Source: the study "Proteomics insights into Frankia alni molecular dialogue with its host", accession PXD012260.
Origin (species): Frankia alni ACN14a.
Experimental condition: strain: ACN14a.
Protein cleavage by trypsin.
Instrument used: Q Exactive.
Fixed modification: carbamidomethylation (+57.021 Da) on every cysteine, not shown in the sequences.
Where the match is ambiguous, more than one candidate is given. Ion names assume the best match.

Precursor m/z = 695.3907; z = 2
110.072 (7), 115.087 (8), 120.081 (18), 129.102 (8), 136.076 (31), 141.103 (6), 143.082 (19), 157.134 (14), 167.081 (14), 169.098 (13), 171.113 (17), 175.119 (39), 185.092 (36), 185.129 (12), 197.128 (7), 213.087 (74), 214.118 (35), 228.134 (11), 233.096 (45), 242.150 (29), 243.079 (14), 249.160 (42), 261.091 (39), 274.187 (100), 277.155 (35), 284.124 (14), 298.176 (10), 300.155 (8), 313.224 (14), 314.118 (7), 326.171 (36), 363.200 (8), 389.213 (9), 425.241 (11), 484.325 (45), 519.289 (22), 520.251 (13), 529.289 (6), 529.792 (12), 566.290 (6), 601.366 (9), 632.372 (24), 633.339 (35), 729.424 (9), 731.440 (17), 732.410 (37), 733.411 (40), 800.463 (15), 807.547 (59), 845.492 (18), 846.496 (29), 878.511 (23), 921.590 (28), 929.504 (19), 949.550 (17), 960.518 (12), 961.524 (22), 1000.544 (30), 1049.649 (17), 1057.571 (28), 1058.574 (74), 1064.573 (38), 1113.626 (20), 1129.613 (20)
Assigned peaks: 175.119 y1; 601.366 y5; 729.424 y6; 800.463 y7; 929.504 y8; 1000.544 y9; 1113.626 y10; 277.155 b2; 249.160 a2; 136.076 Y immonium
First choice: LYLAEAQALLER
P(correct): 0.99
Close rivals: none
Modified residues: none; Elemental formula: C63H104N16O19; Theoretical neutral mass: 1388.7664 Da; Error: +0.3 ppm; Explained intensity: 16%; Backbone bonds with an ion: 7 of 11; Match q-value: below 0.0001; Protein: Phosphohistidine phosphatase (FRAAL2285, Q0RNF4); Residues: 85-96; Taxon: Frankia alni; Observed mass: 1388.767 Da; Order not fixed by the main ion series: L1-Y2, A8-E11
Apparently also in the isolation window: EMAPDIVLMDVR (2+, m/z 694.85): 261.091 b2; 274.187 y2; 389.213 y3; 520.251 y4; 633.339 y5; 732.410 y6; 845.492 y7; 960.518 y8; 1057.571 y9